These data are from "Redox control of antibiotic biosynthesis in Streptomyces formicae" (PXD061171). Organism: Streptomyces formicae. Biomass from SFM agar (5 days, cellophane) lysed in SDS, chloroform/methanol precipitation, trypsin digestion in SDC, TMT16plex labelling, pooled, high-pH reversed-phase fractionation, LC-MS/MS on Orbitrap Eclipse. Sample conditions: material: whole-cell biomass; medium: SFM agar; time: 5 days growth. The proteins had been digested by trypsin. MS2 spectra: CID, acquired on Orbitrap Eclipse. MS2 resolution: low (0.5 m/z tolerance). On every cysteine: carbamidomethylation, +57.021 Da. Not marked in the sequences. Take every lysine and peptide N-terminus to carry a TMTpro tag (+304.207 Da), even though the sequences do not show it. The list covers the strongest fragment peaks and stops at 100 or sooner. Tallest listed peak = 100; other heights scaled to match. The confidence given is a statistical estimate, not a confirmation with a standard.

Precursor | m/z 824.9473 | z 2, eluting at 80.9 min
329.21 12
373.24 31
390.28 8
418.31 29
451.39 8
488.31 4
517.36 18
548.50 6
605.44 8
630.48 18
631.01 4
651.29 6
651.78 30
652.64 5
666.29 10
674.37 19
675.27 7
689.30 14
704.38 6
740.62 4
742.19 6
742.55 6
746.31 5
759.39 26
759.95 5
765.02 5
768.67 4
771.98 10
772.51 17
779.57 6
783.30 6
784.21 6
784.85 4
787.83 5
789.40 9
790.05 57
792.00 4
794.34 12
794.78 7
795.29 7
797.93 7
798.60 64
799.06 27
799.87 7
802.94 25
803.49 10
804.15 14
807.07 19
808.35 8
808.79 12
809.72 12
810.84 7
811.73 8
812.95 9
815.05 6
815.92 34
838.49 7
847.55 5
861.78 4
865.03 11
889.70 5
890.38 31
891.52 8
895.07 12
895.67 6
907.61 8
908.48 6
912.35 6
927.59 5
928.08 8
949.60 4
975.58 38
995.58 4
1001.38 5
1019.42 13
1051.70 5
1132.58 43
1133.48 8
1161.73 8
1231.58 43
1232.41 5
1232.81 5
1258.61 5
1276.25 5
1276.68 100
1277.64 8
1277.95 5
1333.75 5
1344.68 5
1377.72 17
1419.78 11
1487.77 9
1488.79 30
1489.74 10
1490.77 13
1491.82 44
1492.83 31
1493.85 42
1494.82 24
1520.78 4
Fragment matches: y3 = 373.24, a1 = 390.28, b1 = 418.31, y4 = 488.31, b2 = 517.36, b3 = 630.48, y5 = 674.37, y5 isotope = 675.27, b4 = 759.39, y6 = 803.49, precursor-H2O++ = 815.92, y7 = 890.38, y7 isotope = 891.52, b6 = 975.58, y8-H2O = 1001.38, y8 = 1019.42, y9 = 1132.58, y9 isotope = 1133.48, b7 = 1161.73, y10 = 1231.58, y10 isotope = 1232.41, b8-H2O = 1258.61, b8 = 1276.68, b8 isotope = 1277.64, b9 = 1377.72
Top hit: LVLESEWDTPR (confidence 99%)
Mods: only the fixed ones
Theoretical neutral mass: 1647.8793 Da
Error: +0.5 ppm
Explained intensity: 38%
Bond coverage: 9 of 10
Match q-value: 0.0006
From protein: Trehalase (KY5_1677, A0A291Q5C8)
Residues: 77-87
Species: Streptomyces formicae
Termini: one end was not made by the enzyme
Stretches of unproven order: P10-R11